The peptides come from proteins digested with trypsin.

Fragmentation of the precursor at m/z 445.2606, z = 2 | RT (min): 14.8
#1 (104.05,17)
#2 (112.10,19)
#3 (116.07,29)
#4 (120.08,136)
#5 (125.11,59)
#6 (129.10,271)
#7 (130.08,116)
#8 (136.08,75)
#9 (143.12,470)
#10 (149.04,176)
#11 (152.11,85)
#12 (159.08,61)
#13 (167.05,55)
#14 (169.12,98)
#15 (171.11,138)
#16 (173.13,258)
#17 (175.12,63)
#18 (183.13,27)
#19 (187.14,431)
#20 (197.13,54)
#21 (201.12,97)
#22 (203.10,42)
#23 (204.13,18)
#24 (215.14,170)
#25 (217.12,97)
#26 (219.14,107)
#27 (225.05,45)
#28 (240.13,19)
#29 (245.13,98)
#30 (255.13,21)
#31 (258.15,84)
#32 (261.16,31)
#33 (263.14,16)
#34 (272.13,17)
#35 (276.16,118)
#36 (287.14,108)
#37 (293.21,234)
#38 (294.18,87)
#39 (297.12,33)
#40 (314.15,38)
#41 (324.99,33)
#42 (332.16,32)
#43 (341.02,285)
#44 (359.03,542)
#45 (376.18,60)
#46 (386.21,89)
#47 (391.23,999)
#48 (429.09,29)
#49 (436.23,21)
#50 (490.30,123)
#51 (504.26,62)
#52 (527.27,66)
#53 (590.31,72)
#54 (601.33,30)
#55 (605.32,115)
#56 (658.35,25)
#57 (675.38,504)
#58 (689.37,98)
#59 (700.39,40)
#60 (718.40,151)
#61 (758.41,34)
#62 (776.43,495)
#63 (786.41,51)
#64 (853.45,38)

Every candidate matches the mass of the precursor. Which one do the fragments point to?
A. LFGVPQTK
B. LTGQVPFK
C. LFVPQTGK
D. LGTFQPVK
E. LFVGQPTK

Option B: LTGQVPFK. b and y ions that find a matching peak: 2 for A, 6 for B, 4 for C, 2 for D and 2 for E.

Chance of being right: 0.98
Peak annotations: {"immonium F": 120.08, "a2+": 187.14, "b2-H2O+": 197.13, "b2+": 215.14, "TGQ internal": 287.14, "y2+": 294.18, "y3+": 391.23, "y4+": 490.30, "y5-NH3+": 601.33, "y6+": 675.38, "y7+": 776.43}